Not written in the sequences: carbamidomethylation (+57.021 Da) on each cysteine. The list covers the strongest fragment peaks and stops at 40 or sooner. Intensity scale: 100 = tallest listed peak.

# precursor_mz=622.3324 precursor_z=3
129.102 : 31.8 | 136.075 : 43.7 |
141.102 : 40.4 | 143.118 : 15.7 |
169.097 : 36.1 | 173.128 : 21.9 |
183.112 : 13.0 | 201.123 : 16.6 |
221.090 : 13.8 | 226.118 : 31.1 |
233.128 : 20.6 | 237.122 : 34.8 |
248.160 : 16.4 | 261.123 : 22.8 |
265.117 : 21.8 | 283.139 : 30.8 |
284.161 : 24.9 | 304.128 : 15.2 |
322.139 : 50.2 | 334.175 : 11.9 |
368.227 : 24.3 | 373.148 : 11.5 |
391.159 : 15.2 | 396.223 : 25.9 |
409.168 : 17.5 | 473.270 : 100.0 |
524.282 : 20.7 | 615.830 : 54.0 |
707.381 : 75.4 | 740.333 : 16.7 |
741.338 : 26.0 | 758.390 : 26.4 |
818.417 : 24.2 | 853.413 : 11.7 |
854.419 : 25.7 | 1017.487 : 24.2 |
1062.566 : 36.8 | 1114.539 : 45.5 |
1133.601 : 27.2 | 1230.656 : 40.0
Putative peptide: ISTYGLPAGGIQPHPQTK
Match probability: 90%
Modifications: none
Molecular formula: C84H133N23O25
Calculated mass: 1863.9843 Da
Precursor mass error: -4.8 ppm
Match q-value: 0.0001
Protein: CD2-associated protein (Cd2ap, Q9JLQ0)
Location: 85-102
Organism: Mus musculus
Precursor neutral mass: 1863.975 Da
Residues the ladder does not order: I1-S2, T3-L6, G9-Q12, P13-H14, P15-Q16, T17-K18
Fragment annotation: 248.160 = y2 +TK | 473.270 = y4 +PQ | 707.381 = y6 +PH | 1062.566 = y10 | 1133.601 = y11 +A | 1230.656 = y12 +P | 615.830 = y12^2 | 201.123 = b2 +IS | 129.102 = y1-H2O | 818.417 = y7-NH3 | 183.112 = b2-H2O | 284.161 = b3-H2O | 173.128 = a2 | 141.102 = int(PA-CO) | 169.097 = int(PA) | 221.090 = int(YG) | 226.118 = int(QP) | 237.122 = int(TY-CO) | 265.117 = int(TY) | 283.139 = int(PAGG) | 304.128 = int(TYG-H2O) | 322.139 = int(TYG) | 334.175 = int(YGL) | 396.223 = int(GIQP) | 409.168 = int(STYG) | 524.282 = int(PAGGIQ) | 136.075 = Y immonium

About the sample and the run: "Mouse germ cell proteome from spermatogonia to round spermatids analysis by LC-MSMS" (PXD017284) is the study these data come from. organism=Mus musculus. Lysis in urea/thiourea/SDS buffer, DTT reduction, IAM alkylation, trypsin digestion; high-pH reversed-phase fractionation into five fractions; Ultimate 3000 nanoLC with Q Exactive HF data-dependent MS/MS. Recorded for this sample: material: male germ cells; fraction: fraction 5. Proteolysis was carried out with trypsin. Spectra were acquired by HCD fragmentation; the instrument was Q Exactive HF.